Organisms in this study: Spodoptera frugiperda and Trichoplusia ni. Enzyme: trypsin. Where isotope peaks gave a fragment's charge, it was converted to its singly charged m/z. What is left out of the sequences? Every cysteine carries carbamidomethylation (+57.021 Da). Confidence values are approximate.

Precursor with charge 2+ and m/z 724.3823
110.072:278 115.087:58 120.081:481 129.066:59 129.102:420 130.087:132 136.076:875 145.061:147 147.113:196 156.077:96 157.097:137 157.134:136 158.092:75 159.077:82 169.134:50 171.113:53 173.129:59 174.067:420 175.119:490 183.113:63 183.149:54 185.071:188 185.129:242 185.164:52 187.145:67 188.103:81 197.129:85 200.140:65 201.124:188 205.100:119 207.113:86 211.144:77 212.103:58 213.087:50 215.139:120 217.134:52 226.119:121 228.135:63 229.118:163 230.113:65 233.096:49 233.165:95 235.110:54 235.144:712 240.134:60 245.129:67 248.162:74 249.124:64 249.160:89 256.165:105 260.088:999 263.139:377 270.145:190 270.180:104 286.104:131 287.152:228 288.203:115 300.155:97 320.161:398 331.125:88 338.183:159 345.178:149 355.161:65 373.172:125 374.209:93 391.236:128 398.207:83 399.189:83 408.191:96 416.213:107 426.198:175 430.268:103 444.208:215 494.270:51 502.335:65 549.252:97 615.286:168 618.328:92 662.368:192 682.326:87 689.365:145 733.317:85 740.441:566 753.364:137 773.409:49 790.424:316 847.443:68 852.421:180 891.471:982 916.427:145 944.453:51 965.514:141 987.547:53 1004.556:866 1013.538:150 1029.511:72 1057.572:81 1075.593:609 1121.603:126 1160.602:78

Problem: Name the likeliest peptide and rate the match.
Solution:
- SGDLALTQCTLLR: near certain

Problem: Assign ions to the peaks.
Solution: b2 = 145.06, y1-NH3 = 158.09, y1 = 175.12, b3 = 260.09, y2 = 288.20, DLA internal = 300.16, a4 = 345.18, b4-H2O = 355.16, b4 = 373.17, a5 = 416.21, b5-H2O = 426.20, b5 = 444.21, y8-NH3++ = 494.27, y4 = 502.34, y5 = 662.37, y6 = 790.42, y7 = 891.47, y8 = 1004.56, y9 = 1075.59